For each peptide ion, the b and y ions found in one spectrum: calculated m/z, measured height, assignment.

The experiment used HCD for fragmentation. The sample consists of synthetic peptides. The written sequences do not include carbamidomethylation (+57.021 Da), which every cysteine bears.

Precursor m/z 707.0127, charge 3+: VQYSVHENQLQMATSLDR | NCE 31
MZ=175.119; y=35; assignment=y1+
MZ=228.134; y=76; assignment=b2+
MZ=290.146; y=7; assignment=y2+
MZ=391.198; y=5; assignment=b3+
MZ=403.230; y=10; assignment=y3+
MZ=478.230; y=2; assignment=b4+
MZ=479.225; y=3; assignment=b8++
MZ=490.262; y=24; assignment=y4+
MZ=543.254; y=23; assignment=b9++
MZ=591.310; y=56; assignment=y5+
MZ=599.796; y=7; assignment=b10++
MZ=662.347; y=79; assignment=y6+
MZ=663.826; y=5; assignment=b11++
MZ=714.357; y=3; assignment=b6+
MZ=771.870; y=25; assignment=y13++
MZ=793.387; y=100; assignment=y7+
MZ=821.404; y=4; assignment=y14++
MZ=843.400; y=5; assignment=b7+
MZ=864.920; y=9; assignment=y15++
MZ=921.446; y=70; assignment=y8+
MZ=946.452; y=36; assignment=y16++
MZ=957.442; y=10; assignment=b8+
MZ=1034.530; y=18; assignment=y9+
MZ=1085.501; y=34; assignment=b9+
MZ=1162.589; y=4; assignment=y10+
MZ=1198.585; y=13; assignment=b10+
MZ=1276.631; y=11; assignment=y11+
MZ=1326.644; y=6; assignment=b11+
MZ=1405.674; y=10; assignment=y12+

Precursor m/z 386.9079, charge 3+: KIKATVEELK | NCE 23
MZ=147.113; y=49; assignment=y1+
MZ=242.186; y=16; assignment=b2+
MZ=260.197; y=82; assignment=y2+
MZ=271.687; y=11; assignment=b5++
MZ=309.179; y=16; assignment=y5++
MZ=385.742; y=9; assignment=b7++
MZ=389.239; y=23; assignment=y3+
MZ=450.263; y=25; assignment=b8++
MZ=459.269; y=19; assignment=y8++
MZ=506.806; y=15; assignment=b9++
MZ=515.811; y=90; assignment=y9++
MZ=518.282; y=100; assignment=y4+
MZ=617.350; y=43; assignment=y5+
MZ=718.398; y=11; assignment=y6+
MZ=789.435; y=31; assignment=y7+
MZ=899.520; y=12; assignment=b8+

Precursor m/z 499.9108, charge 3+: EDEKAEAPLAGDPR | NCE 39
MZ=175.119; y=15; assignment=y1+
MZ=245.077; y=2; assignment=b2+
MZ=272.172; y=100; assignment=y2+
MZ=444.220; y=2; assignment=y4+
MZ=515.257; y=8; assignment=y5+
MZ=573.251; y=2; assignment=b5+
MZ=628.341; y=4; assignment=y6+
MZ=702.294; y=2; assignment=b6+
MZ=725.394; y=1; assignment=y7+
MZ=773.331; y=6; assignment=b7+

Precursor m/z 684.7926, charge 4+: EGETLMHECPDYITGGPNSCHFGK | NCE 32
MZ=147.113; y=9; assignment=y1+
MZ=187.071; y=15; assignment=b2+
MZ=204.134; y=29; assignment=y2+
MZ=316.114; y=2; assignment=b3+
MZ=351.203; y=29; assignment=y3+
MZ=417.162; y=2; assignment=b4+
MZ=425.187; y=3; assignment=y7++
MZ=473.714; y=49; assignment=y8++
MZ=488.262; y=15; assignment=y4+
MZ=502.224; y=45; assignment=y9++
MZ=530.735; y=48; assignment=y10++
MZ=544.213; y=2; assignment=b9++
MZ=550.584; y=7; assignment=y15+++
MZ=581.259; y=100; assignment=y11++
MZ=637.801; y=24; assignment=y12++
MZ=648.292; y=14; assignment=y5+
MZ=650.253; y=6; assignment=b11++
MZ=692.628; y=1; assignment=y18+++
MZ=719.333; y=9; assignment=y13++
MZ=731.784; y=2; assignment=b12++
MZ=735.324; y=24; assignment=y6+
MZ=774.003; y=2; assignment=y20+++
MZ=776.846; y=4; assignment=y14++
MZ=825.372; y=13; assignment=y15++
MZ=849.367; y=15; assignment=y7+
MZ=905.388; y=3; assignment=y16++
MZ=927.388; y=3; assignment=b8+
MZ=946.420; y=25; assignment=y8+
MZ=1003.441; y=17; assignment=y9+
MZ=1038.439; y=2; assignment=y18++
MZ=1060.463; y=42; assignment=y10+
MZ=1087.418; y=4; assignment=b9+
MZ=1161.511; y=47; assignment=y11+
MZ=1274.595; y=3; assignment=y12+
MZ=1299.498; y=6; assignment=b11+
MZ=1462.561; y=3; assignment=b12+